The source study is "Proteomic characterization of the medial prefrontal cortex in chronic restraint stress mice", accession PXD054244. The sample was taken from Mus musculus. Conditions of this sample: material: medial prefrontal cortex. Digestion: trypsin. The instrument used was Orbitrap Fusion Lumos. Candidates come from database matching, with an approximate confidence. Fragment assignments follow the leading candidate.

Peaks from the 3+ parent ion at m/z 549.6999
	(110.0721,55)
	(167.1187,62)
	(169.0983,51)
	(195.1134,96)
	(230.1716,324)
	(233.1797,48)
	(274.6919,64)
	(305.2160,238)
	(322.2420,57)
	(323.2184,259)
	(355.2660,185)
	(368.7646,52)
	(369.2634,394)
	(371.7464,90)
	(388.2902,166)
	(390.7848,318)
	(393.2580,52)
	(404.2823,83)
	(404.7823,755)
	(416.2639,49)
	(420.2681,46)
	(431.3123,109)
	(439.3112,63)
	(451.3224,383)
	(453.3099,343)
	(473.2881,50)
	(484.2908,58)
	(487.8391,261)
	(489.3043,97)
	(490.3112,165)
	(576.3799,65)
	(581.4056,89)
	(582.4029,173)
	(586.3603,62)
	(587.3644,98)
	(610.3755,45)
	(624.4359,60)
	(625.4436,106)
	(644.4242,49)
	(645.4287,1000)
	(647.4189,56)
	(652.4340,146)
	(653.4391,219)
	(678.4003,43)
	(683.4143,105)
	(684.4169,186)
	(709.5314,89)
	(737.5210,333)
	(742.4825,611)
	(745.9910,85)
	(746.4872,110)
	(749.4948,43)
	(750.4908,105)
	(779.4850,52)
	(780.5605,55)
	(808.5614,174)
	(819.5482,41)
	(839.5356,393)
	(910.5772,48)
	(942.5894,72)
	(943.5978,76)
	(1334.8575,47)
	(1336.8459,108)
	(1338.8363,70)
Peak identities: y1 +K[TMTpro] = 451.3224 | y2++ +P = 274.6919 | y3 +P = 645.4287 | y3++ = 323.2184 | y4 +P = 742.4825 | y4++ = 371.7464 | y5 +P = 839.5356 | y5++ = 420.2681 | y6 +A = 910.5772 | b1 +[TMTpro]-K[TMTpro] = 737.5210 | b1++ = 369.2634 | b2 +A = 808.5614 | b2++ = 404.7823 | b3++ +P = 453.3099 | a1 = 709.5314 | a2 = 780.5605 | int PP-CO = 167.1187 | int AP = 169.0983 | int PP = 195.1134 | cleaved tag = 305.2160
Candidate: [TMTpro]-K[TMTpro]APPPPK[TMTpro]
Confidence: 0.99
Mods: a TMTpro tag on the N-terminus, a TMTpro tag on K1 and a TMTpro tag on K7 | Molecular formula: C59[13C]21H134N12[15N]6O17 | Theoretical neutral mass: 1646.0701 Da | Precursor error: +4.7 ppm | Bonds covered: 6 of 6 | Taxon: Mus musculus | Residues the ladder does not order: none